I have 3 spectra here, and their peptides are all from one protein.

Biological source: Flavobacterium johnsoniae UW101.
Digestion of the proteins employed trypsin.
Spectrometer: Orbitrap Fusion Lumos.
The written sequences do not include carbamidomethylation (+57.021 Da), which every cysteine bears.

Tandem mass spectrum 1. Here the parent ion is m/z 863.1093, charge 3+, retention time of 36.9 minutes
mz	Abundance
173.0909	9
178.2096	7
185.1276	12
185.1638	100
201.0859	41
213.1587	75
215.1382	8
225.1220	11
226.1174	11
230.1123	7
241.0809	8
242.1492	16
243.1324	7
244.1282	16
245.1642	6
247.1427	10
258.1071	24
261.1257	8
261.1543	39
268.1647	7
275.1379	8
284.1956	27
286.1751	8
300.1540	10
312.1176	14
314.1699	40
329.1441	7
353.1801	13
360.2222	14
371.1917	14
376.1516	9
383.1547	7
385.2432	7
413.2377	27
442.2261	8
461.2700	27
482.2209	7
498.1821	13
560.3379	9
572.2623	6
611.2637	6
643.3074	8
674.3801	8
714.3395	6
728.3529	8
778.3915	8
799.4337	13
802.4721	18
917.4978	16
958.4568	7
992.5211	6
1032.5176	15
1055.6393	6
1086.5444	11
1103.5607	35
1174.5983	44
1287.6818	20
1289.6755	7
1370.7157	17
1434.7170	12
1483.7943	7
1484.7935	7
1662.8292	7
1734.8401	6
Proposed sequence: VIAELQEAADLM(ox)LAADDKNVTVNK
Assignment confidence: 0.99
Fragment assignments:
261.15,y2+
360.22,y3+
461.27,y4+
560.34,y5+
674.38,y6+
802.47,y7+
917.50,y8+
1032.52,y9+
1103.56,y10+
1174.60,y11+
1287.68,y12+
1434.72,y13+
1662.83,y15+
213.16,b2+
284.20,b3+
413.24,b4+
244.13,y2-NH3+
1086.54,y10-NH3+
1370.72,y13-CH4SO+
1483.79,y14-CH4SO+
185.16,a2+
385.24,a4+
173.09,internal AE-CO
185.13,internal IA
201.09,internal AE
215.14,internal EL-CO
225.12,internal EL-H2O
230.11,internal QE-CO
242.15,internal LQ
243.13,internal EL
258.11,internal QE
261.13,internal LM(ox)
300.15,internal ADL
314.17,internal IAE
329.14,internal QEA
353.18,internal ELQ-H2O
371.19,internal ELQ
376.15,internal DLM(ox)
442.23,internal AELQ
1484.79,y14-CH4SO+ isotope

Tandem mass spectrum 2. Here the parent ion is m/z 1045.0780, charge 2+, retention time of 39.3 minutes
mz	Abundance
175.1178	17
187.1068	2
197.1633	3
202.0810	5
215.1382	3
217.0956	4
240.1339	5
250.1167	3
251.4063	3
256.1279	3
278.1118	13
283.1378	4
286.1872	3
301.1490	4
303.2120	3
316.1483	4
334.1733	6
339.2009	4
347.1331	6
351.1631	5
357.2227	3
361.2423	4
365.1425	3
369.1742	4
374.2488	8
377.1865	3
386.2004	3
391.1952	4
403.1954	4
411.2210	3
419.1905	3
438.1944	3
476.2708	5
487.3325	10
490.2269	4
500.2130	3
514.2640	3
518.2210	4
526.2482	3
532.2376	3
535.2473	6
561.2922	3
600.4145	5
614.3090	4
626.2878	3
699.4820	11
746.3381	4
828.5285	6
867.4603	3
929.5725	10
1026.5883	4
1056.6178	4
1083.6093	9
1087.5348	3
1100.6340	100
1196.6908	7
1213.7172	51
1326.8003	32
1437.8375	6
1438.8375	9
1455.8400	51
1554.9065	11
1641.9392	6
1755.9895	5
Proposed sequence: GLYNSVELLGNTEVILAKR
Assignment confidence: 0.99
Fragment assignments:
175.12,y1+
303.21,y2+
374.25,y3+
487.33,y4+
600.41,y5+
699.48,y6+
828.53,y7+
929.57,y8+
1100.63,y10+
1213.72,y11+
1326.80,y12+
1455.84,y13+
1554.91,y14+
1641.94,y15+
1755.99,y16+
334.17,b3+
535.25,b5+
286.19,y2-NH3+
357.22,y3-NH3+
1026.59,y9-NH3+
1083.61,y10-NH3+
1196.69,y11-NH3+
1437.84,y13-H2O+
518.22,b5-NH3+
187.11,internal SV
202.08,internal NS
250.12,internal YN-CO
278.11,internal YN
283.14,internal NSV-H2O
301.15,internal NSV
316.15,internal SVE
347.13,internal YNS-H2O
365.14,internal YNS
386.20,internal LGNT
391.20,internal LYN
1438.84,y13-H2O+ isotope

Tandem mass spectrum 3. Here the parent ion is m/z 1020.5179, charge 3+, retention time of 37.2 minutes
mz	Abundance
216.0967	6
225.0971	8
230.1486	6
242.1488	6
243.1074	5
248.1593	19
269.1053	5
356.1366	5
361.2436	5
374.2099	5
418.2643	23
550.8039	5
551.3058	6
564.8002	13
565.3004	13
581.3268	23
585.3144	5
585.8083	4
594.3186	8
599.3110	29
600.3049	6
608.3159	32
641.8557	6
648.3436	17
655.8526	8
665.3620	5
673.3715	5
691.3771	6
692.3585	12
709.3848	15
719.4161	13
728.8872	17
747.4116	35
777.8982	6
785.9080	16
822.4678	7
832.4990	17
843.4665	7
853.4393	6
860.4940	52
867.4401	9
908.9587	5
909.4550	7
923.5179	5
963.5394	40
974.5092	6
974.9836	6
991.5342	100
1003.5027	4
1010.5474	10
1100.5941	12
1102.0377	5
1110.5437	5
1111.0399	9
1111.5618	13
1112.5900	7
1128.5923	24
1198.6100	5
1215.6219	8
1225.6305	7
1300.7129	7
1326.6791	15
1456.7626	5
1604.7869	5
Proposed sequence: RYLTNVLMHSLQNYTNTSTIQYGLTK
Assignment confidence: 0.99
Fragment assignments:
248.16,y2+
361.24,y3+
418.26,y4+
581.33,y5+
709.38,y6+
822.47,y7+
923.52,y8+
1010.55,y9+
1225.63,y11+
1326.68,y12+
648.34,b5+
747.41,b6+
374.21,b6++
860.49,b7+
991.53,b8+
1128.59,b9+
564.80,b9++
1215.62,b10+
608.32,b10++
1456.76,b12+
728.89,b12++
785.91,b13++
867.44,b14++
974.98,b16++
230.15,y2-H2O+
691.38,y6-H2O+
692.36,y6-NH3+
843.47,b7-NH3+
974.51,b8-NH3+
1111.56,b9-NH3+
599.31,b10-H2O++
655.85,b11-H2O++
908.96,b15-H2O++
909.46,b15-NH3++
1110.54,b19-H2O++
1111.04,b19-NH3++
719.42,a6+
832.50,a7+
963.54,a8+
1100.59,a9+
216.10,internal TN
225.10,internal HS
242.15,internal LQ
243.11,internal QN
269.11,internal MH
356.14,internal MHS
565.30,b9++ isotope

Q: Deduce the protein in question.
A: RagB/SusD domain protein (Fjoh_4815, A5FAF6).

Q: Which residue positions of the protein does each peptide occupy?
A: VIAELQEAADLMLAADDKNVTVNK (188-211), GLYNSVELLGNTEVILAKR (265-283), RYLTNVLMHSLQNYTNTSTIQYGLTK (283-308).

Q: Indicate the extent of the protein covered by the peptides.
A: The protein has 577 residues and they cover 68 of them (12%).